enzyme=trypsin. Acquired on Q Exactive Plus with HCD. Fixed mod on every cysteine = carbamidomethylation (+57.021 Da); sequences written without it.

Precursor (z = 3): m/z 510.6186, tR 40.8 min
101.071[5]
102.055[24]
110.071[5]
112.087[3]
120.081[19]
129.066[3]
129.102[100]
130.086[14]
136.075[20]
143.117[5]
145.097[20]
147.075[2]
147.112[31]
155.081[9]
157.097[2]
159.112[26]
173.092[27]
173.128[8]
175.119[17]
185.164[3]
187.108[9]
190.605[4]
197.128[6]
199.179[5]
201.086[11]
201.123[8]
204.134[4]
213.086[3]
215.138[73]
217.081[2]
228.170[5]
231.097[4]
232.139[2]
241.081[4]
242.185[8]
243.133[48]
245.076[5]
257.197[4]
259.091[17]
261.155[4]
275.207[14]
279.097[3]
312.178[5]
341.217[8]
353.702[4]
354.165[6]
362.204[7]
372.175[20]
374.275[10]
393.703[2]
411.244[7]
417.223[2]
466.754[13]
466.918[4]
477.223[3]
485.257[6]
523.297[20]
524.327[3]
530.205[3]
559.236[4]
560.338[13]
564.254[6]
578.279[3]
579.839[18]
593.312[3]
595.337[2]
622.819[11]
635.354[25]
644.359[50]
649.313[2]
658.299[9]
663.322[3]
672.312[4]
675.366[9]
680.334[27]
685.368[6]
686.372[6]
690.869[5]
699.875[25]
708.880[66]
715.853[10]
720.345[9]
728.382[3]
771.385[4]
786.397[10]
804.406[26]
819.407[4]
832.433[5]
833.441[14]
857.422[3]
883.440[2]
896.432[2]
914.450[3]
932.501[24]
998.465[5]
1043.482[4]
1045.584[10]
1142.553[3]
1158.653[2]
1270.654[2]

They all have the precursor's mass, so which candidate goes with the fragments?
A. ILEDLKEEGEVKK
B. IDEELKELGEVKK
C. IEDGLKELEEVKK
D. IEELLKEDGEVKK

D, namely IEELLKEDGEVKK.

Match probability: 99%
What each peak is:
- 147.11: y1
- 275.21: y2
- 374.28: y3
- 560.34: y5
- 675.37: y6
- 804.41: y7
- 932.50: y8
- 466.75: y8++
- 1045.58: y9
- 523.30: y9++
- 579.84: y10++
- 644.36: y11++
- 708.88: y12++
- 243.13: b2
- 372.18: b3
- 485.26: b4
- 129.10: y1-H2O
- 130.09: y1-NH3
- 257.20: y2-H2O
- 786.40: y7-H2O
- 393.70: y7-H2O++
- 635.35: y11-H2O++
- 699.88: y12-H2O++
- 354.17: b3-H2O
- 215.14: a2
- 217.08: int ED-CO
- 228.17: int VK
- 231.10: int EE-CO
- 241.08: int EE-H2O
- 242.19: int LK
- 245.08: int ED
- 259.09: int EE
- 102.06: imm. E